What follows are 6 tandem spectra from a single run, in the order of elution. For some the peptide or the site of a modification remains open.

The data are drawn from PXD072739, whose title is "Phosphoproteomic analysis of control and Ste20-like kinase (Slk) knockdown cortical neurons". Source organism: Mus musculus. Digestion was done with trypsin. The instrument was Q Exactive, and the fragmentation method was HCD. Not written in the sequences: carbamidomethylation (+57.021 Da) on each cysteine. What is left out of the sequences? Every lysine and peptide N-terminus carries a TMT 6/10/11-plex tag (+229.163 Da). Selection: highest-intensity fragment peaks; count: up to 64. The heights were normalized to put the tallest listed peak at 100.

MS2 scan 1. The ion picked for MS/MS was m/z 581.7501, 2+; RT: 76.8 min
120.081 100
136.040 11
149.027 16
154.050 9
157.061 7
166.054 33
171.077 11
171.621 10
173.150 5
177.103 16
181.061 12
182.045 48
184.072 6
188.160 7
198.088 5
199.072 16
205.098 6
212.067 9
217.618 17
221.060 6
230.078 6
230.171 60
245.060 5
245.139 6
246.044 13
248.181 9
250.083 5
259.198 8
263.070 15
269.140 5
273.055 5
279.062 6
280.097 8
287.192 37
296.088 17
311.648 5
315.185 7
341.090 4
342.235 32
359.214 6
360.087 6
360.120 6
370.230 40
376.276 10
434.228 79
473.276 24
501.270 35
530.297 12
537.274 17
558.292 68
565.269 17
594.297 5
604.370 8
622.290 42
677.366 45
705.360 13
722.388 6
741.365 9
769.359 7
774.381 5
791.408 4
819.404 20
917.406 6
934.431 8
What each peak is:
- 166.054: y1
- 280.097: y2
- 287.192: b1
- 434.228: b2
- 565.269: b3
- 622.290: b4
- 769.359: b5
- 263.070: y2-17
- 370.230: b2-64
- 501.270: b3-64
- 558.292: b4-64
- 705.360: b5-64
- 819.404: b6-64
- 259.198: a1
- 537.274: a3
- 594.297: a4
- 741.365: a5
- 120.081: imm F
- 230.171: whole tag
Assignment: GM[Oxidation]MGFNNM[Oxidation] [98%]
PTMs: oxidation on M2 and oxidation on M8
Intensity explained: 56%
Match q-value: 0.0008
Measured neutral mass: 1161.486 Da

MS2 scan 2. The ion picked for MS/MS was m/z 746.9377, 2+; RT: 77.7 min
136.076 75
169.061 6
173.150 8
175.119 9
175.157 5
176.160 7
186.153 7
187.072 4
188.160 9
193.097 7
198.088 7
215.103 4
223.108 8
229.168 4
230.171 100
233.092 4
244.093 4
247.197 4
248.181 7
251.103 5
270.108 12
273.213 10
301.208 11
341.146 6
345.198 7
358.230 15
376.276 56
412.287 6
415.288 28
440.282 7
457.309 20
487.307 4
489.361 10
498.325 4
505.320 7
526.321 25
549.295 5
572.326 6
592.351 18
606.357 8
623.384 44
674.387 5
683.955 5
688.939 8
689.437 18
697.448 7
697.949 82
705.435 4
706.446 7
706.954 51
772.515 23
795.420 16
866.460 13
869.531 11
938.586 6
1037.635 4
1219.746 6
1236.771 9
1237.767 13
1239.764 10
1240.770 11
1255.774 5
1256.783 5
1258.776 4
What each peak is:
- 376.276: y1
- 489.361: y2
- 772.515: y5
- 301.208: b1
- 457.309: b2
- 938.586: y7-98
- 440.282: b2-17
- 623.384: b4-98
- 273.213: a1
- 697.949: precursor-98^2+
- 230.171: whole tag
Assignment: ARPS[Phospho]PSVIK [99%]
PTMs: phosphorylation on S4
Intensity explained: 40%
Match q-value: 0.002
Measured neutral mass: 1491.861 Da

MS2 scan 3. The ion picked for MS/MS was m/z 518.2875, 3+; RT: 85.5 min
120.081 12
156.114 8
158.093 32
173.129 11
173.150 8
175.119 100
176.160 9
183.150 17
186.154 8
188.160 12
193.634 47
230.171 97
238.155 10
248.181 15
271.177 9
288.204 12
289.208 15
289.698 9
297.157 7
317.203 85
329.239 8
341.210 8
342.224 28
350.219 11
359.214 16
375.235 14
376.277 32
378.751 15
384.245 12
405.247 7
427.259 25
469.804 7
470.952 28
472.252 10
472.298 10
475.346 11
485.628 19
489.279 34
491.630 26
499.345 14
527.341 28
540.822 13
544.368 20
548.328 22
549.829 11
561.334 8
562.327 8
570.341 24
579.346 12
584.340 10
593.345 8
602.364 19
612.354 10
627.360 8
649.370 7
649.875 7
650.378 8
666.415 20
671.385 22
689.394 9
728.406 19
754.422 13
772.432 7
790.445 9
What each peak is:
- 175.119: y1
- 288.204: y2
- 375.235: y3
- 489.279: y4
- 602.364: y5
- 317.203: b1
- 527.341: b3
- 342.224: b4^2+
- 158.093: y1-17
- 271.177: y2-17
- 472.252: y4-17
- 671.385: y6-98
- 772.432: y7-98
- 666.415: b4-17
- 427.259: b6-98^2+
- 540.822: b8-98^2+
- 289.208: a1
- 499.345: a3
- 485.628: precursor-98^3+
- 230.171: whole tag
Assignment: SPLRTS[Phospho]INSLR [60%]; alternatively SPLRT[Phospho]SINSLR [35%]
Measured neutral mass: 1551.841 Da

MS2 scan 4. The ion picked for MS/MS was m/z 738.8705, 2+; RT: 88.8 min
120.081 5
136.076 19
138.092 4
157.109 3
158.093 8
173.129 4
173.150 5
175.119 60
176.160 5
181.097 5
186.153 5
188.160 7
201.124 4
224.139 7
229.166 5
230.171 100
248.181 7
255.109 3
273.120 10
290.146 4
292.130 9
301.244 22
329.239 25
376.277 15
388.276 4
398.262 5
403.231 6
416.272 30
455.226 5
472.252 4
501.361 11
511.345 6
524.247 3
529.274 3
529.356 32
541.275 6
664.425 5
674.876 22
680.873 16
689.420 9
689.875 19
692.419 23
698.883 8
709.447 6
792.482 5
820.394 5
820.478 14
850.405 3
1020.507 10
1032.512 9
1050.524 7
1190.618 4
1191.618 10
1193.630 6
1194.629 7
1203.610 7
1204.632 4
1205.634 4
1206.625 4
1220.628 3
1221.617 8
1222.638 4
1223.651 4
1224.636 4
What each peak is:
- 175.119: y1
- 290.146: y2
- 403.231: y3
- 329.239: b1
- 416.272: b2
- 529.356: b3
- 692.419: b4
- 820.478: b5
- 157.109: y1-18
- 158.093: y1-17
- 273.120: y2-17
- 472.252: y4-98
- 850.405: y7-98
- 1050.524: y9-98
- 398.262: b2-18
- 511.345: b3-18
- 301.244: a1
- 388.276: a2
- 501.361: a3
- 664.425: a4
- 792.482: a5
- 689.875: precursor-98^2+
- 173.129: SI-28 internal
- 201.124: SI internal
- 292.130: YQ internal
- 136.076: imm Y
- 230.171: whole tag
Assignment: VSIYQSS[Phospho]IDR [85%]; alternatively VSIYQS[Phospho]SIDR [15%]
PTMs: phosphorylation on S7
Intensity explained: 65%
Measured neutral mass: 1475.726 Da

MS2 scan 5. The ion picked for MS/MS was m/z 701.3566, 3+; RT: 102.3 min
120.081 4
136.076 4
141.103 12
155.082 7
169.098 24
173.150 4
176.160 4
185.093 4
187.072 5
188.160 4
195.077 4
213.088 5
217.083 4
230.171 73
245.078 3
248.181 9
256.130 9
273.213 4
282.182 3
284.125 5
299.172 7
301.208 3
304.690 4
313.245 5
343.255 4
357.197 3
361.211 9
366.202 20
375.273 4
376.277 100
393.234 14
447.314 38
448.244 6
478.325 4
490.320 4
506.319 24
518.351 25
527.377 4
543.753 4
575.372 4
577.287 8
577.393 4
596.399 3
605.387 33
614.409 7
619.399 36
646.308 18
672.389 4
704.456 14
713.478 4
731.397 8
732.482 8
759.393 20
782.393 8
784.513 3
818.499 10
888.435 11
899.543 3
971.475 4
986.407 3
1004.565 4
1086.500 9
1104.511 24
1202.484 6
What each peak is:
- 376.277: y1
- 447.314: y2
- 518.351: y3
- 619.399: y4
- 732.482: y5
- 361.211: b1
- 448.244: b2
- 577.287: b3
- 986.407: b6
- 1202.484: b8
- 646.308: b4-98
- 759.393: b5-98
- 888.435: b6-98
- 1104.511: b8-98
- 141.103: PA-28 internal
- 169.098: PA internal
- 185.093: DP-28 internal
- 213.088: DP internal
- 217.083: SE internal
- 282.182: PAI internal
- 284.125: DPA internal
- 230.171: whole tag
Assignment: MSES[Phospho]LETDPAITAAK [99%]
PTMs: phosphorylation on S4
Intensity explained: 60%
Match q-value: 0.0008
Measured neutral mass: 2101.048 Da

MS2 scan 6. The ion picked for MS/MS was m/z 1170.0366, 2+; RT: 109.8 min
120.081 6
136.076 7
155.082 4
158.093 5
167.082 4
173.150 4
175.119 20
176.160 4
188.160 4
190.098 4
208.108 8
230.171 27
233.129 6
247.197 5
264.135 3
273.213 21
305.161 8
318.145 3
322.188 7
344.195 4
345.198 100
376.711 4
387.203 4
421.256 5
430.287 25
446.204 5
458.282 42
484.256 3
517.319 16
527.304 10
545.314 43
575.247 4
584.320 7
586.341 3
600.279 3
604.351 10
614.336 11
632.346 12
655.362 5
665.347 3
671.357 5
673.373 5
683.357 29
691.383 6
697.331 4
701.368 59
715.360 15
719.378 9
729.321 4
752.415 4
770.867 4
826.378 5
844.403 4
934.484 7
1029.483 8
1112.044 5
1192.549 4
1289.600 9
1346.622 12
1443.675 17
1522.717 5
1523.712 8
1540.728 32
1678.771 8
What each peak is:
- 175.119: y1
- 322.188: y2
- 421.256: y3
- 584.320: y4
- 715.360: y5
- 844.403: y6
- 1029.483: y8
- 1192.549: y9
- 1289.600: y10
- 1346.622: y11
- 1443.675: y12
- 1540.728: y13
- 770.867: y13^2+
- 345.198: b1
- 458.282: b2
- 545.314: b3
- 632.346: b4
- 158.093: y1-17
- 305.161: y2-17
- 1522.717: y13-18
- 1523.712: y13-17
- 527.304: b3-18
- 614.336: b4-18
- 701.368: b5-98
- 430.287: a2
- 517.319: a3
- 604.351: a4
- 155.082: PG internal
- 318.145: GPY internal
- 446.204: PYGQ internal
- 575.247: PYGQE internal
- 600.279: PGPYGQ internal
- 120.081: imm F
- 136.076: imm Y
- 230.171: whole tag
Assignment: DLSSS[Phospho]PPGPYGQEMYVFR [99%]
PTMs: phosphorylation on S5
Intensity explained: 76%
Measured neutral mass: 2338.059 Da